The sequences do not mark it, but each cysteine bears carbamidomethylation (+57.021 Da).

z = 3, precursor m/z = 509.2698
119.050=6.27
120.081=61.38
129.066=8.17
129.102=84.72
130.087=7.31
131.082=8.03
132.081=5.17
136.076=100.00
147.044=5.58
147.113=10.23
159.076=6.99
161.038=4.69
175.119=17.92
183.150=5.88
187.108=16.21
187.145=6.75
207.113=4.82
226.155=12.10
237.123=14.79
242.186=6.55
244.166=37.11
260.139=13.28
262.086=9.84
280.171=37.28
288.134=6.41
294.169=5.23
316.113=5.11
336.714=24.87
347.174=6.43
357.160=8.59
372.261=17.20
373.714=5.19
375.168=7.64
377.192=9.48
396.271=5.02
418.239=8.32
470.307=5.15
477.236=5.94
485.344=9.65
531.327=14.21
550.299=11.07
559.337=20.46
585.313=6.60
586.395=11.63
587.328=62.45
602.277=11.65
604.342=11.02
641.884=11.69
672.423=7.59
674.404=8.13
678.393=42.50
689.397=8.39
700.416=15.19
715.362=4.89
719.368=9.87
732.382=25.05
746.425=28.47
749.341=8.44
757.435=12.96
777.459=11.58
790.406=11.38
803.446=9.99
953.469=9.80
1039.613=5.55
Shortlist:
- SAKDAEFVFIRDK (confident, 99%)
Elemental formula: C69H108N18O21
Calculated mass: 1524.7936 Da
Mass error: -4.0 ppm
Intensity explained: 29%
Bond coverage: 8 of 12
Neutral mass: 1524.788 Da
Peaks accounted for: {"imm(F)": 120.081, "y1-H2O": 129.102, "y1-NH3": 130.087, "a2": 131.082, "y1": 147.113, "b2": 159.076, "b5^2": 237.123, "int(DAE)": 316.113, "y3": 418.239, "y4": 531.327, "b6": 602.277, "y5": 678.393, "b7": 749.341, "y6": 777.459}

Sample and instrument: Proteins were digested with trypsin. MS2 spectra: HCD, acquired on Q Exactive.